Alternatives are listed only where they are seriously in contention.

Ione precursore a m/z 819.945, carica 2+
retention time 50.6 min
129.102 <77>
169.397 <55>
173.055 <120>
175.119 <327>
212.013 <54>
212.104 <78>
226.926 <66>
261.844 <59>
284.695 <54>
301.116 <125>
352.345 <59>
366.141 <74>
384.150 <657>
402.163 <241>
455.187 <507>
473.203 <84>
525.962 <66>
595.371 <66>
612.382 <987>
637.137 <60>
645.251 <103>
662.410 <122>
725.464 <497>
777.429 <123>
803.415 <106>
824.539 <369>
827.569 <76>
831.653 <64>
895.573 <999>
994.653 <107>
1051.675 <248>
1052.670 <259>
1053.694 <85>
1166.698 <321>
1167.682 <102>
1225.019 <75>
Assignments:
ion	m/z
y1	175.119
y5	612.382
y6	725.464
y7	824.539
y8	895.573
y9	994.653
y10	1051.675
y11	1166.698
b1	173.055
b2	301.116
b3	402.163
b4	473.203
b6	645.251
b3-H2O	384.150
b4-H2O	455.187
y10 M+1	1052.670
Candidate sequences:
1) [+43.0058]-EQTADGVAVIPVLQR	firm, 99%
Modifications: carbamylation on the N-terminus; Elemental formula: C70H119N21O24; Theoretical neutral mass: 1637.8737 Da; Explained intensity: 80%; Residues whose order the peaks leave open: P11-Q14

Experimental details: The sample under study is from Homo sapiens. Sample details: material: lung tissue; clinical group: adjacent non-tumor lung; method: label-free LC-MS/MS, Q Exactive, basic reversed-phase fractionation; fraction: bRPLC fraction 04. Enzyme: trypsin. Peptide fragmentation: HCD.